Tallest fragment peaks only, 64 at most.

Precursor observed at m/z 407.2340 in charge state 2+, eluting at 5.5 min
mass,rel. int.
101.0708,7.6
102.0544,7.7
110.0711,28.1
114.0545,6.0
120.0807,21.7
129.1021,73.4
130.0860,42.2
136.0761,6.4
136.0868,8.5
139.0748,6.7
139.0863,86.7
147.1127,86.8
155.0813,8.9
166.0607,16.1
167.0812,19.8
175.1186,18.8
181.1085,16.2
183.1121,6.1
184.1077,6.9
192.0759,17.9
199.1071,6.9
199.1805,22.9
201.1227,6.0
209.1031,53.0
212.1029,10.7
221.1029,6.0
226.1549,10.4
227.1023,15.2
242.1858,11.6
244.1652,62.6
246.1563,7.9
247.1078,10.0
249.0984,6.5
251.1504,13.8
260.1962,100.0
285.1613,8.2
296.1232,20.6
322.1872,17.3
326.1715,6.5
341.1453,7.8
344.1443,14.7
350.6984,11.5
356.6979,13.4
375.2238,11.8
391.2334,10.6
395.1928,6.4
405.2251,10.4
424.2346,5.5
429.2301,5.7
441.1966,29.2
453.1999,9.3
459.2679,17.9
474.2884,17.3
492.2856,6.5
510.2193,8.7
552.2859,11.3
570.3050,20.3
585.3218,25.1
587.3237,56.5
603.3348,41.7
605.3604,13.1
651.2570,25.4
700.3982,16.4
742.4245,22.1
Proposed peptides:
  AHLTFPK (confidence 99%)
Mass error: -1.3 ppm
Observed mass: 812.453 Da
Ions assigned: 147.1127 y1 +K, 244.1652 y2 +P, 391.2334 y3 +F, 492.2856 y4 +T, 605.3604 y5 +L, 742.4245 y6 +H, 209.1031 b2 +AH, 322.1872 b3 +L, 570.3050 b5 +TF, 129.1021 y1-H2O, 130.0860 y1-NH3, 226.1549 y2-H2O, 405.2251 b4-H2O, 181.1085 a2, 110.0711 H immonium, 120.0807 F immonium

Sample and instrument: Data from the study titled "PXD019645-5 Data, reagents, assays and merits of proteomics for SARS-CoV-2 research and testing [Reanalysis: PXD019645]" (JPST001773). enzyme=trypsin. Measurements were performed with Orbitrap Fusion Lumos as the instrument.